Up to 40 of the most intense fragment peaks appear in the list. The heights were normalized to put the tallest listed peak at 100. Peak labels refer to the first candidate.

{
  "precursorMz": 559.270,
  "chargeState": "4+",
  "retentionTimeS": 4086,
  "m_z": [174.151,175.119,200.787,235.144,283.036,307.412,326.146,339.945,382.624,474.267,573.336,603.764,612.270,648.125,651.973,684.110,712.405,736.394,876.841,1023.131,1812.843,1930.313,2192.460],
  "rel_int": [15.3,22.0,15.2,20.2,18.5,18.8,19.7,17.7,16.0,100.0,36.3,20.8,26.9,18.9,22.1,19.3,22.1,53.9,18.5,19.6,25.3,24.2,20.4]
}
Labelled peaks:
175.119: y1 +R
474.267: y4 +LGE
573.336: y5 +V
736.394: y6 +Y
612.270: b10^2
603.764: b10-NH3^2
Leading candidate: DIHRDEQNQSFQYVLGER
Estimated confidence: 90%
Mods: none | Elemental formula: C95H144N30O33 | Monoisotopic mass: 2233.0512 Da | Measured neutral mass: 2233.051 Da

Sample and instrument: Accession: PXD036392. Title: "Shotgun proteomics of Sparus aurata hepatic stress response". Species sampled: Sparus aurata. Experimental condition: material: liver; trial: overcrowding; time: 54 days. Protease: trypsin. Instrument = Q Exactive.